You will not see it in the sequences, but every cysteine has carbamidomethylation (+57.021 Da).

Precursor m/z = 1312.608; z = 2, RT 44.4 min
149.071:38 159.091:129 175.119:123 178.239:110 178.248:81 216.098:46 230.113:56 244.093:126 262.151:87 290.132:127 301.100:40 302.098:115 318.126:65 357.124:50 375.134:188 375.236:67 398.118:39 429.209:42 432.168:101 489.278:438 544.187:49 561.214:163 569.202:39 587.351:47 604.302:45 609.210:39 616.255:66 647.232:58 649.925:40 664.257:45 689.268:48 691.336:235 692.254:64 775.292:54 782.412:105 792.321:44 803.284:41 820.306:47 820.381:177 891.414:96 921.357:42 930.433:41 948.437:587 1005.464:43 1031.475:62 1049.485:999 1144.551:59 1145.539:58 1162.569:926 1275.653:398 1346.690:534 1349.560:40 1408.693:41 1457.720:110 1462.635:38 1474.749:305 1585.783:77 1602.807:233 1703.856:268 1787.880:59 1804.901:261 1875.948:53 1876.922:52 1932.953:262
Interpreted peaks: y1 (175.119), y2 (262.151), y3 (375.236), y4 (489.278), y5 (604.302), y6 (691.336), y7 (820.381), y8 (891.414), y9 (948.437), y10 (1049.485), y11 (1162.569), y12 (1275.653), y13 (1346.690), y14 (1474.749), y15 (1602.807), y16 (1703.856), y17 (1804.901), y18 (1875.948), y19 (1932.953), b2 (318.126), b3 (432.168), b4 (561.214), b5 (692.254), b7 (820.306), b8 (921.357), b12 (1349.560), b13 (1462.635), y9-H2O (930.433), y10-H2O (1031.475), y11-H2O (1144.551), y11-NH3 (1145.539), y14-NH3 (1457.720), y15-NH3 (1585.783), y17-NH3 (1787.880), b4-NH3 (544.187), b7-NH3 (803.284), a2 (290.132), a5 (664.257), a7 (792.321), int(NE-CO) (216.098), int(TQ) (230.113), int(NE) (244.093), int(MNE-H2O) (357.124), int(MNE) (375.134), int(TQQA) (429.209), Imm-W (159.091)
Leading candidate: WMNEMGATTQQAIITGAESDNISR
Certainty: 0.50
Could also be: WMNEMGATTQQAIITGAESDNLSR (prob. 0.50)
Leucine and isoleucine cannot be told apart here.
Neutral mass: 2623.201 Da

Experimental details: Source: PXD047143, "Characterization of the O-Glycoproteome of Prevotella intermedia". The specimen is from Prevotella intermedia ATCC 25611 = DSM 20706. Sample conditions: strain: ATCC 25611. Protease: trypsin. Fragment spectra were generated by HCD and measured on Orbitrap Fusion Lumos.